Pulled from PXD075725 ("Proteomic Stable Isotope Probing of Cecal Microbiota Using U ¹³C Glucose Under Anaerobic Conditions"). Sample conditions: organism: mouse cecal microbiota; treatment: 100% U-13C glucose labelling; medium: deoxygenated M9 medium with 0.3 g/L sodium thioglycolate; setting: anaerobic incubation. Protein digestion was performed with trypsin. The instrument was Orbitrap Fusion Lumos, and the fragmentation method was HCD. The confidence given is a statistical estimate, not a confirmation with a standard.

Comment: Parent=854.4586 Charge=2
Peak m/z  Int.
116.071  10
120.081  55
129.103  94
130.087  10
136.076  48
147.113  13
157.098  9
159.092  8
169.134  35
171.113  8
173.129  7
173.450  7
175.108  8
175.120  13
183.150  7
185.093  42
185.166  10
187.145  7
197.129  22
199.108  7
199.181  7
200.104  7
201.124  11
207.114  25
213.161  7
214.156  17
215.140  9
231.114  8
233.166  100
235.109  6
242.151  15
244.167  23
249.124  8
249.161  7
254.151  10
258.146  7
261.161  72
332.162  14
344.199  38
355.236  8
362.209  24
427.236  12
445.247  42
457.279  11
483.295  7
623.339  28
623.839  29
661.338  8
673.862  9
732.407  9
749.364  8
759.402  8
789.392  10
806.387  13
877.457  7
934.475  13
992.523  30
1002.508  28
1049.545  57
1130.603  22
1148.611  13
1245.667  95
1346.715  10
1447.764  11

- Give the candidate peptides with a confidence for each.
  IFTTPVGPYFQGGVKP
Estimated probability: 0.99

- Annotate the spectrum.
  * 116.071 = y1
* 120.081 = Imm-F
* 129.103 = VG-CO internal
* 136.076 = Imm-Y
* 157.098 = VG internal
* 169.134 = PV-CO internal
* 171.113 = TP-CO internal
* 197.129 = PV internal
* 199.108 = TP internal
* 231.114 = FT-H2O internal
* 233.166 = a2
* 244.167 = y2
* 249.124 = FT internal
* 254.151 = PVG internal
* 261.161 = b2
* 344.199 = b3-H2O
* 362.209 = b3
* 445.247 = b4-H2O
* 457.279 = y5
* 623.339 = y12^2
* 623.839 = y12^2 M+1
* 661.338 = PVGPYF internal
* 673.862 = y13^2
* 732.407 = y7
* 992.523 = y9
* 1049.545 = y10
* 1148.611 = y11
* 1245.667 = y12
* 1346.715 = y13
* 1447.764 = y14

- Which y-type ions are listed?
  y1, y2, y5, y7, y9, y10, y11, y12, y13 and y14.

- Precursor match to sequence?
  Calculation gives m/z 854.4589, hence an error of -0.3 ppm.

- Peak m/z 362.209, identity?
  The peak at m/z 362.209 is b3: the first 3 residues (IFT), charge 1+.

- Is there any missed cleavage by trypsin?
  None present.